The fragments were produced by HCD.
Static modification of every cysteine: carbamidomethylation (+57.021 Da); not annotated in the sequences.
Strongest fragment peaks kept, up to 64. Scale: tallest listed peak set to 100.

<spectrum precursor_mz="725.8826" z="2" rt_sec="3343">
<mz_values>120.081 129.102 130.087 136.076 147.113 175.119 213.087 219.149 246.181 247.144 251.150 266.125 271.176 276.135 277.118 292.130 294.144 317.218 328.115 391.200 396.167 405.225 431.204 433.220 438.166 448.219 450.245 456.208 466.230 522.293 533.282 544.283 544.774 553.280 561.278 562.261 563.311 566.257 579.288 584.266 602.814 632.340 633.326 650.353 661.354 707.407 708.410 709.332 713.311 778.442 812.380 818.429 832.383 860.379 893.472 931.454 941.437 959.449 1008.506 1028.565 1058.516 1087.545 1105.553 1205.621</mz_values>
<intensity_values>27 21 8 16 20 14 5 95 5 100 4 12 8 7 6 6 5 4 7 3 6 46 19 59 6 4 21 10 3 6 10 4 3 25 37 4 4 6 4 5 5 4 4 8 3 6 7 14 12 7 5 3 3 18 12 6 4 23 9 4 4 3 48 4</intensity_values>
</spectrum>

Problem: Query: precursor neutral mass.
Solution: The expression (m/z − 1.00728) × 2 evaluates to 1449.751 Da.

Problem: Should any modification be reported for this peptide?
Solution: Modifications to report: none.

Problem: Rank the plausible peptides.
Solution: VFVPDDKQEFVK
P(correct): 0.99
Close rivals: -

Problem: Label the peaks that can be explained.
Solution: 120.08 -> imm. F, 129.10 -> y1-H2O, 130.09 -> y1-NH3, 147.11 -> y1, 213.09 -> internal PD, 219.15 -> a2, 246.18 -> y2, 247.14 -> b2, 277.12 -> internal EF, 328.12 -> internal PDD, 456.21 -> internal PDDK, 522.29 -> y4, 553.28 -> y9 2+, 584.27 -> internal PDDKQ, 602.81 -> y10 2+, 632.34 -> y5-H2O, 633.33 -> y5-NH3, 650.35 -> y5, 713.31 -> internal PDDKQE, 778.44 -> y6, 893.47 -> y7, 1008.51 -> y8, 1058.52 -> b9, 1087.55 -> y9-H2O, 1105.55 -> y9